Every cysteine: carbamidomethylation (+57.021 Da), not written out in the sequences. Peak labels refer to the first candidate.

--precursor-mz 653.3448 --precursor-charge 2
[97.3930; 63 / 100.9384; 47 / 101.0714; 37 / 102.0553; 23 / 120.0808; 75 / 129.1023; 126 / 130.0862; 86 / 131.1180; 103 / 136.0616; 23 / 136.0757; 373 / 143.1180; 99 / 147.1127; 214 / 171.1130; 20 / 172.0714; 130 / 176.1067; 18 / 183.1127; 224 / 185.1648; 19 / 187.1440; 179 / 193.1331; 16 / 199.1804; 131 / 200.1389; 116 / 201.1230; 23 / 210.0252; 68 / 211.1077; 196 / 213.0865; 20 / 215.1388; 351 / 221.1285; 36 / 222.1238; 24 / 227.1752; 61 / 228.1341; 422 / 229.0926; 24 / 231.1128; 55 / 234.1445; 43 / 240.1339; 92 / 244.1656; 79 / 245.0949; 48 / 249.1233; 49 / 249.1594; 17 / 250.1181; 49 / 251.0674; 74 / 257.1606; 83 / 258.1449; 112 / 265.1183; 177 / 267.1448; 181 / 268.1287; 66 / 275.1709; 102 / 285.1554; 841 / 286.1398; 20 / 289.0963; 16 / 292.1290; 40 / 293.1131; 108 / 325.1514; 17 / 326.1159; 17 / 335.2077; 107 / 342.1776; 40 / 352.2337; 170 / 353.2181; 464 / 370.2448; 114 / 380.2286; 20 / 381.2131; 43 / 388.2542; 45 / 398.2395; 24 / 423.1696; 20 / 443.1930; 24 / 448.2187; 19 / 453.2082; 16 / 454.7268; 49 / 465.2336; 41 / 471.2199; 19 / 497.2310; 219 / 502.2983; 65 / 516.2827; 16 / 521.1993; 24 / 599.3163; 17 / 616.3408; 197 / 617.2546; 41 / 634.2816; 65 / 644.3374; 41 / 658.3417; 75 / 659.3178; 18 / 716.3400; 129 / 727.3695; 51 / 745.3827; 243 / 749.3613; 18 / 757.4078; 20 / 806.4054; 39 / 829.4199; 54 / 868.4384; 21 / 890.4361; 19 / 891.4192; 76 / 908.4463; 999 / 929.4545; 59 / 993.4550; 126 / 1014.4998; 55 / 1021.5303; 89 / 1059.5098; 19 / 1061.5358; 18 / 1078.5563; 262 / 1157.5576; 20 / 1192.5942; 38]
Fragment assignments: 147.1127 y1 +K; 275.1709 y2 +Q; 388.2542 y3 +L; 502.2983 y4 +N; 616.3408 y5 +N; 745.3827 y6 +E; 908.4463 y7 +Y; 454.7268 y7^2+; 1021.5303 y8 +I; 1078.5563 y9 +G; 1192.5942 y10 +N; 228.1341 b2 +LN; 285.1554 b3 +G; 398.2395 b4 +I; 129.1023 y1-H2O; 130.0862 y1-NH3; 258.1449 y2-NH3; 370.2448 y3-H2O; 599.3163 y5-NH3; 727.3695 y6-H2O; 890.4361 y7-H2O; 891.4192 y7-NH3; 211.1077 b2-NH3; 267.1448 b3-H2O; 268.1287 b3-NH3; 380.2286 b4-H2O; 381.2131 b4-NH3; 200.1389 a2; 257.1606 a3; 644.3374 parent-H2O^2+; 143.1180 int(GI-CO); 171.1130 int(GI); 172.0714 int(NG); 229.0926 int(NN); 265.1183 int(YE-CO); 293.1131 int(YE); 342.1776 int(NNL); 448.2187 int(NGIY); 471.2199 int(ENNL); 521.1993 int(YENN); 101.0714 imm. Q; 102.0553 imm. E; 136.0757 imm. Y
Peptide: LNGIYENNLQK (0.99)
Modified residues: none | Elemental formula: C57H92N16O19 | Monoisotopic mass: 1304.6725 Da | Precursor mass error: +2.0 ppm | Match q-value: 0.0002 | Taxon: Porites lobata | Observed mass: 1304.675 Da | Order not shown by the fragments: none

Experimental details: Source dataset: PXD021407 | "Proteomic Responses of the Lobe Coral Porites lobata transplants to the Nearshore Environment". Taxon: Porites lobata. Recorded for this sample: material: coral fragment; extract: host S9 post-mitochondrial protein fraction, tryptic digest. Proteins were subjected to digestion with trypsin. Acquired on Q Exactive with HCD.